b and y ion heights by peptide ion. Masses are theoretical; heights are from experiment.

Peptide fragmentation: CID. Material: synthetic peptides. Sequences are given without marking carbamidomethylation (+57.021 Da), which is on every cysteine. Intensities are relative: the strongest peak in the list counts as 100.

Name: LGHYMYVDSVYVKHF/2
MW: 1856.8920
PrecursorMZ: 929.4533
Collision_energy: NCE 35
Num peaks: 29
303.15 25 y2
308.17 11 b3
431.24 14 y3
432.71 3 b7^2
471.24 15 b4
530.31 10 y4
602.28 32 b5
693.37 28 y5
694.34 7 y11^2
714.34 3 b12^2
765.34 41 b6
775.87 10 y12^2
792.44 8 y6
844.40 100 y13^2
846.91 59 b14^2
864.41 44 b7
872.91 20 y14^2
879.47 62 y7
979.43 58 b8
994.50 34 y8
1066.47 8 b9
1093.57 37 y9
1165.53 28 b10
1256.63 51 y10
1328.60 27 b11
1387.67 46 y11
1427.67 49 b12
1550.73 23 y12
1555.76 21 b13

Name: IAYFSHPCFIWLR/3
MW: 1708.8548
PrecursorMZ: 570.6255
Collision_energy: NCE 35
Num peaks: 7
185.13 3 b2
496.26 4 y7^2
562.26 2 b9^2
608.31 4 y9^2
681.84 10 y10^2
763.37 100 y11^2
798.89 23 y12^2

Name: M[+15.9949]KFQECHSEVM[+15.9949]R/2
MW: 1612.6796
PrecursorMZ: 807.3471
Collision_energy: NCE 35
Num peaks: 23
276.14 16 b2
322.15 14 y2
387.68 4 y6^2
421.22 30 y3
423.21 30 b3
532.72 7 b8^2
550.27 12 y4
551.26 17 b4
637.30 78 y5
669.78 50 y10^2
680.31 26 b5
733.83 32 y11^2
774.36 100 y6
840.34 13 b6
934.39 66 y7
977.40 24 b7
1063.43 39 y8
1064.43 26 b8
1191.49 47 y9
1193.47 27 b9
1292.54 13 b10
1338.56 45 y10
1439.58 11 b11

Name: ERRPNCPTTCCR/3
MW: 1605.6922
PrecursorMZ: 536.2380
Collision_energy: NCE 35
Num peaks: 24
175.12 6 y1
221.63 8 b3^2
286.15 6 b2
327.18 19 b5^2
335.15 6 y2
349.14 3 y5^2
397.67 25 y6^2
407.19 28 b6^2
442.25 8 b3
455.72 6 b7^2
477.68 6 y7^2
495.18 25 y3
506.24 44 b8^2
556.77 6 b9^2
583.23 6 y9^2
596.23 42 y4
636.78 36 b10^2
653.35 8 b5
661.28 39 y10^2
697.28 25 y5
716.80 25 b11^2
794.33 100 y6
954.36 8 y7
1165.45 8 y9

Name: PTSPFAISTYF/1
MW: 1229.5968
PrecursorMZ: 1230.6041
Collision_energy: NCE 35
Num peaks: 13
517.23 1 y4
530.26 11 b5
601.30 33 b6
630.31 4 y5
701.35 1 y6
714.38 100 b7
801.41 25 b8
848.42 4 y7
902.46 29 b9
945.47 42 y8
1032.50 15 y9
1065.53 87 b10
1133.55 1 y10

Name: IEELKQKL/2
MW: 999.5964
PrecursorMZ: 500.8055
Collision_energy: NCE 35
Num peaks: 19
243.13 27 b2
258.68 1 y4^2
260.20 19 y2
307.18 2 b5^2
315.22 2 y5^2
371.21 13 b6^2
372.18 11 b3
379.74 13 y6^2
388.26 5 y3
435.26 100 b7^2
444.26 78 y7^2
485.26 7 b4
516.35 9 y4
613.36 3 b5
629.43 10 y5
741.41 18 b6
758.48 25 y6
869.51 4 b7
887.52 8 y7

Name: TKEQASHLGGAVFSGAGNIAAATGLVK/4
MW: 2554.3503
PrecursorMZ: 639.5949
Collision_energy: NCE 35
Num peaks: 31
359.27 1 y3
416.29 7 y4
422.27 1 y9^2
514.60 4 b16^3
517.33 7 y5
533.60 2 b17^3
540.78 2 b11^2
571.83 17 y13^2
588.37 12 y6
590.31 6 b12^2
609.31 100 b19^3
656.67 6 b21^3
659.41 22 y7
663.84 5 b13^2
680.35 8 b22^3
707.36 1 b14^2
714.03 3 b23^3
730.45 48 y8
733.06 1 y24^3
735.87 5 b15^2
771.39 11 b16^2
782.38 1 b7
799.90 6 b17^2
803.76 11 b26^3
843.53 2 y9
856.92 42 b18^2
913.46 7 b19^2
948.98 2 b20^2
957.57 1 y10
1099.05 1 b24^2
1155.60 2 b25^2

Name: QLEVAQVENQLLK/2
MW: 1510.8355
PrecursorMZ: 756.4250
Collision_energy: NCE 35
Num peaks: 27
242.15 7 b2
260.20 7 y2
371.19 17 b3
372.72 3 y6^2
373.28 9 y3
470.26 14 b4
486.28 1 y8^2
501.34 8 y4
521.80 2 y9^2
541.30 15 b5
571.33 4 y10^2
615.38 37 y5
635.85 5 y11^2
669.36 13 b6
692.40 2 y12^2
744.43 90 y6
768.43 9 b7
843.49 78 y7
897.47 11 b8
971.55 72 y8
1011.51 4 b9
1042.59 100 y9
1139.57 7 b10
1141.66 31 y10
1252.65 9 b11
1270.70 27 y11
1365.74 16 b12

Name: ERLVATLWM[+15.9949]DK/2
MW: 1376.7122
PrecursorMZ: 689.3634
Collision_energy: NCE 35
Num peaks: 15
262.14 15 y2
409.18 15 y3
498.30 15 b4
569.34 15 b5
595.25 31 y4
624.84 100 y10^2
670.39 15 b6
708.34 8 y5
783.47 38 b7
809.39 15 y6
880.42 15 y7
969.55 38 b8
1092.58 15 y9
1116.59 23 b9
1231.61 31 b10

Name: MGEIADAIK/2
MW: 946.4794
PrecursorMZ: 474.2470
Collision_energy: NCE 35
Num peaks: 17
147.11 4 y1
189.07 21 b2
260.20 10 y2
318.11 45 b3
331.23 11 y3
380.22 2 y7^2
408.73 1 y8^2
431.20 23 b4
446.26 19 y4
502.23 5 b5
517.30 79 y5
617.26 5 b6
630.38 68 y6
688.30 3 b7
759.42 43 y7
801.38 10 b8
816.45 100 y8